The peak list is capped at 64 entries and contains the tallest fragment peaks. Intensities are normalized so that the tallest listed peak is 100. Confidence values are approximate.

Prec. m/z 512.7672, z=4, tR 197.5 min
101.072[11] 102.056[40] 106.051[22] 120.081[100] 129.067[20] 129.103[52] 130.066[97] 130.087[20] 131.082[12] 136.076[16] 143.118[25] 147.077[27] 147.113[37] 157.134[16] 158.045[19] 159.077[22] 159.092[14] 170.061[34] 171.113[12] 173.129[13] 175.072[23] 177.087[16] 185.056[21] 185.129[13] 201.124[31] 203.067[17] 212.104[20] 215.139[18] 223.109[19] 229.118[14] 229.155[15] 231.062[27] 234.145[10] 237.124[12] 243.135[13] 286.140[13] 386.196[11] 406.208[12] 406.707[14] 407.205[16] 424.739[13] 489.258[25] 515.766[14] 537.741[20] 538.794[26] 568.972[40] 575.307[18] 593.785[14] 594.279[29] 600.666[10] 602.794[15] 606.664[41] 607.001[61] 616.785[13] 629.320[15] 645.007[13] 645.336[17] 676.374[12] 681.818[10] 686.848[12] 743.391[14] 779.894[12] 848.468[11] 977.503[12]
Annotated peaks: 147.113 y1+ | 234.145 y2+ | 848.468 y7+ | 424.739 y7++ | 977.503 y8+ | 489.258 y8++ | 538.794 y9++ | 568.972 y14+++ | 606.664 y15+++ | 645.007 y16+++ | 231.062 b2+ | 129.103 y1-H2O+ | 130.087 y1-NH3+ | 203.067 a2+ | 102.056 imm(E) | 607.001 y15+++ 13C | 645.336 y16+++ 13C
Potential peptides:
1) N[Deamidated]DLTREEIVELMRDVSK [99%]
Elemental formula: C85H146N24O32S | Calculated monoisotopic mass: 2047.0256 Da | Intensity explained: 33% | Source protein: Caspase-3 (CASP3, P42574)

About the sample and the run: The sample comes from Homo sapiens. Sample conditions: material: colorectal tissue, microdissected cells (FFPE); clinical group: normal mucosa. Peptides were generated by digestion with trypsin. The technique used to fragment the peptides was HCD.